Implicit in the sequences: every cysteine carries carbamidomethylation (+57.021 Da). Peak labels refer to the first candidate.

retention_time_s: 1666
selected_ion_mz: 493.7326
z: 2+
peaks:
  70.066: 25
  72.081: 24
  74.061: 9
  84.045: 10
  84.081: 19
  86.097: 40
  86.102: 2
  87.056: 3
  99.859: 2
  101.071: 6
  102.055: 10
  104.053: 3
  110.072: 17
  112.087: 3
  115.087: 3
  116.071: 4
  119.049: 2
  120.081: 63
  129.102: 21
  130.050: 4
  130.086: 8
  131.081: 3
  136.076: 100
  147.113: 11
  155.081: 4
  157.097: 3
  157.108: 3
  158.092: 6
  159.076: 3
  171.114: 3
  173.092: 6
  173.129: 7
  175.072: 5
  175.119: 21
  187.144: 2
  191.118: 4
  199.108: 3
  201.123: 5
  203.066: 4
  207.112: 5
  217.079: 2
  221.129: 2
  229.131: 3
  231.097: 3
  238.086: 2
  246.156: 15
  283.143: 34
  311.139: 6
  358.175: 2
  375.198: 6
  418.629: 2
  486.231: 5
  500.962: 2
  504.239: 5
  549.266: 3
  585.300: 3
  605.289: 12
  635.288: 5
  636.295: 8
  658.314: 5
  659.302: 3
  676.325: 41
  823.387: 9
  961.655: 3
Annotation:
m/z 175.119: y1
m/z 246.156: y2
m/z 375.198: y3
m/z 504.239: y4
m/z 605.289: y5
m/z 676.325: y6
m/z 823.387: y7
m/z 311.139: b2
m/z 157.108: y1-H2O
m/z 158.092: y1-NH3
m/z 229.131: y2-NH3
m/z 358.175: y3-NH3
m/z 486.231: y4-H2O
m/z 658.314: y6-H2O
m/z 659.302: y6-NH3
m/z 283.143: a2
m/z 155.081: internal AT-H2O
m/z 173.092: internal AT
m/z 231.097: internal TE
m/z 74.061: immonium T
m/z 84.045: immonium E-H2O
m/z 102.055: immonium E
m/z 112.087: immonium R-NH3
m/z 120.081: immonium F
m/z 136.076: immonium Y
Call: YFATEEAR 99%
Mods: none
Molecular formula: C44H63N11O15
Theoretical neutral mass: 985.4505 Da
Explained intensity: 59%
Backbone bonds with an ion: 7 of 7
Stretches of unproven order: none

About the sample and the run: Digestion was done with trypsin. Peptides were fragmented with HCD and the spectra were recorded on Q Exactive.